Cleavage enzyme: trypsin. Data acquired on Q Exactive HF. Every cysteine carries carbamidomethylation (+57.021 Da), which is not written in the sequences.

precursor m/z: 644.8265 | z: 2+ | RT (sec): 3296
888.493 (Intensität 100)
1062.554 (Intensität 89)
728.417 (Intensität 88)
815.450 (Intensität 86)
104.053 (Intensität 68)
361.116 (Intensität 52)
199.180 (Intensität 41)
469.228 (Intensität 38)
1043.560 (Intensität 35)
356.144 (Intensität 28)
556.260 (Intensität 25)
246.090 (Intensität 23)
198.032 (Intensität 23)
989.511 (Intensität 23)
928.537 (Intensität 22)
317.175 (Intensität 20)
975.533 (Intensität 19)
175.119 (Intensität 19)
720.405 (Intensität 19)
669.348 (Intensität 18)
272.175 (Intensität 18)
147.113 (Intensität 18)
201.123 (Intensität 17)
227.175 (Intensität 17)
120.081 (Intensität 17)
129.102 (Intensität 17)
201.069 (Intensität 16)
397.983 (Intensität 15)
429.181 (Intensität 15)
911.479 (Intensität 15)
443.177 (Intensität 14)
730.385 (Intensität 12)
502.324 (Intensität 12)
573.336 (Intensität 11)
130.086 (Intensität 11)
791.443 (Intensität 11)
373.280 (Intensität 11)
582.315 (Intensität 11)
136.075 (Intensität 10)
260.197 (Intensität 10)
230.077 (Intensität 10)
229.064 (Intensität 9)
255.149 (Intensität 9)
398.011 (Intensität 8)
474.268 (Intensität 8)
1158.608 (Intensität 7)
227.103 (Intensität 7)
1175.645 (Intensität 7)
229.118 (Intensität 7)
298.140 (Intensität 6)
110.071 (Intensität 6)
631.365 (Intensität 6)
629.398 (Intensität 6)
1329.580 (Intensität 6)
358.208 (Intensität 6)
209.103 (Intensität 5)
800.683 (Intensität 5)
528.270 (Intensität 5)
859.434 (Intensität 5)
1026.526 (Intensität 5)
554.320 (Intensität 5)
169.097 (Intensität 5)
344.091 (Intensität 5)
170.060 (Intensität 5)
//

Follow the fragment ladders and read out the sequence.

Precursor: m/z 644.8265; charge: 2+; neutral mass: 1287.638 Da.

The y series is read from the C-terminus and starts from water plus a proton (19.018):
y1 147.113: +128.095 = K
y2 260.197: +113.084 = L/I
y3 373.280: +113.083 = L/I
y4 502.324: +129.044 = E
y5 631.365: +129.041 = E
y6 728.417: +97.052 = P
y7 815.450: +87.033 = S
y8 928.537: +113.087 = L/I
y9 1043.560: +115.023 = D
Delta (MH+ - last y): 245.09 = a mass that would fit M + N

b series, N-terminal end first, starting from the mass of a proton (1.007):
b2 246.090: +245.083 = a mass that would fit M + N
b3 361.116: +115.026 = D

Combined: [gap 245.083]DLSPEELLK. These steps give only the mass of each gap. Any L could be I.

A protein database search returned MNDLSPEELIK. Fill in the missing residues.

Gap 245.083 -> MN (245.083)
The peptide's calculated mass is 1287.638 Da.

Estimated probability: 0.99
Identified fragments:
104.053	imm. M
129.102	y1-H2O
130.086	y1-NH3
147.113	y1
229.064	b2-NH3
246.090	b2
260.197	y2
344.091	b3-NH3
356.144	int PEE
361.116	b3
373.280	y3
443.177	int SPEE
469.228	int PEEL
502.324	y4
582.315	int PEELI
631.365	y5
728.417	y6
815.450	y7
928.537	y8
1026.526	y9-NH3
1043.560	y9
Probably mixed in: LLSSPAFVEAVR (2+, m/z 644.87): y1 175.119, b2 227.175, y4 474.268, y5 573.336, y6 720.405, y7 791.443, y8 888.493, y10 1062.554, y11 1175.645